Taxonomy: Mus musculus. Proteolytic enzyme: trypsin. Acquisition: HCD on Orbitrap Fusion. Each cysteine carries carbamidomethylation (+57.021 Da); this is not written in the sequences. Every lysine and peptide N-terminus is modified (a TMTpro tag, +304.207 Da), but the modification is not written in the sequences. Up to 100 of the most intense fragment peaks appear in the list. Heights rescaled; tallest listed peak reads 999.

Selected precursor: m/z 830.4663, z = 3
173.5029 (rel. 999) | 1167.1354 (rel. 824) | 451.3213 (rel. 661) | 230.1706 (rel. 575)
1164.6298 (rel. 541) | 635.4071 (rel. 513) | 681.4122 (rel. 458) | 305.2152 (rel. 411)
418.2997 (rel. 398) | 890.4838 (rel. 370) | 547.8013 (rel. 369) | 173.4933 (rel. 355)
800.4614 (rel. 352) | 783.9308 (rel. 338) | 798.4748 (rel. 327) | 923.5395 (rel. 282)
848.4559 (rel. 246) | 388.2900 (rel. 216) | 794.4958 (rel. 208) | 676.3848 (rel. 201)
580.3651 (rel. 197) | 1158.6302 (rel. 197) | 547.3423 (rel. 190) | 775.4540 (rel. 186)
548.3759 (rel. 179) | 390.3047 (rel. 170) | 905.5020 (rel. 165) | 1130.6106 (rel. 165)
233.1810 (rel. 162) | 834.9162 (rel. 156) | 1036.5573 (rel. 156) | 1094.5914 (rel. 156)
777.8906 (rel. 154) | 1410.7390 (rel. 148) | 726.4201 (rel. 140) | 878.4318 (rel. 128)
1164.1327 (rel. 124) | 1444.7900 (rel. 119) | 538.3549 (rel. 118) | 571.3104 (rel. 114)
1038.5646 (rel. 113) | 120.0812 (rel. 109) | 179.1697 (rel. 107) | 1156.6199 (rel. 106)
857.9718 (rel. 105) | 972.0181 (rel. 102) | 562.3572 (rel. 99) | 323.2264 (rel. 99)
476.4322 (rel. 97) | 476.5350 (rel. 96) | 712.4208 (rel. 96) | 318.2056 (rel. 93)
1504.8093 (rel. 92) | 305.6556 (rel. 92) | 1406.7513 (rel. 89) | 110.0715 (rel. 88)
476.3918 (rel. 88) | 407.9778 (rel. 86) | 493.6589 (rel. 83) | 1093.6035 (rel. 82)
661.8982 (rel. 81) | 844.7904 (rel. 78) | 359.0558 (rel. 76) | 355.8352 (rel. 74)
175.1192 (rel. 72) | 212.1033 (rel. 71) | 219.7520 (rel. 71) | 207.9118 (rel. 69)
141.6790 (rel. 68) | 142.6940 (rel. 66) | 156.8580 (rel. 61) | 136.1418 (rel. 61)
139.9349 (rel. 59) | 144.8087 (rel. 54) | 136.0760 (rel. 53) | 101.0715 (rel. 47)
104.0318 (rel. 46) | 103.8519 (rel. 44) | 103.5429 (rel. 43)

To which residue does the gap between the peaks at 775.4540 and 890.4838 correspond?
Here the gap is 115.0298, a match for aspartate (D) with its residue mass of 115.0269.

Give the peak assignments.
451.3213 -> y1 | 580.3651 -> y2 | 681.4122 -> y3 | 794.4958 -> y4 | 923.5395 -> y5 | 1038.5646 -> y6 | 800.4614 -> y8 2+ | 857.9718 -> y9 2+ | 1036.5573 -> y12 2+ | 418.2997 -> b1 | 547.3423 -> b2 | 676.3848 -> b3 | 775.4540 -> b4 | 890.4838 -> b5 | 661.8982 -> b6 2+ | 726.4201 -> b7 2+ | 783.9308 -> b8 2+ | 848.4559 -> b9 2+ | 562.3572 -> y2-H2O | 390.3047 -> a1 | 305.2152 -> intact tag

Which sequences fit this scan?
IEEVDKEDEITEK
Assignment confidence: high, 99%

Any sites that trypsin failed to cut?
1, located after K6.